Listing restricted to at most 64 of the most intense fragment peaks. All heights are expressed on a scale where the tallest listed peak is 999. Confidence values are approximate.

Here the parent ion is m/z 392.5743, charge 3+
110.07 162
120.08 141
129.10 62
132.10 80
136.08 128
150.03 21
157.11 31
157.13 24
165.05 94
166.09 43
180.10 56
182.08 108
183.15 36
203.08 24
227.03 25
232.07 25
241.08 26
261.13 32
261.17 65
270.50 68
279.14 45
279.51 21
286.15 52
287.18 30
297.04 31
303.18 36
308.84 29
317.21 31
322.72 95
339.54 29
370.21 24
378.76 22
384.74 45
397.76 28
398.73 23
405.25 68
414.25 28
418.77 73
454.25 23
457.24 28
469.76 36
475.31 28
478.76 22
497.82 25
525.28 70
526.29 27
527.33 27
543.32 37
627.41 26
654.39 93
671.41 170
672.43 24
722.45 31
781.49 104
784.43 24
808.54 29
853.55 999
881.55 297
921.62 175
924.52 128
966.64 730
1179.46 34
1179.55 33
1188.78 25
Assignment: RRVMKPLLY
Estimated confidence: 99%
Modifications: none
Formula: C54H94N16O11S
Calculated monoisotopic mass: 1174.7009 Da
Explained intensity: 38%
Protein match: Thioredoxin domain-containing protein 11 (TXNDC11, Q6PKC3)
Protein positions: 210-218
Residues whose order the peaks leave open: V3-M4
What each peak is:
* 136.08 = imm. Y
* 157.11 = b2^2
* 182.08 = y1
* 384.74 = b6^2
* 497.82 = b8^2
* 526.29 = b4-NH3
* 543.32 = b4
* 654.39 = b5-NH3
* 671.41 = b5
* 853.55 = a7
* 881.55 = b7

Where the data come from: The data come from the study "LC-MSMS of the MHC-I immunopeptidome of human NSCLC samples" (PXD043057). Species sampled: Homo sapiens. Recorded for this sample: material: lung tumor tissue; clinical group: non-small cell lung carcinoma; extract: MHC class I immunoprecipitation (W6/32), eluted peptides. Digestion: none; peptides measured without protease treatment. Spectra were acquired on orbitrap.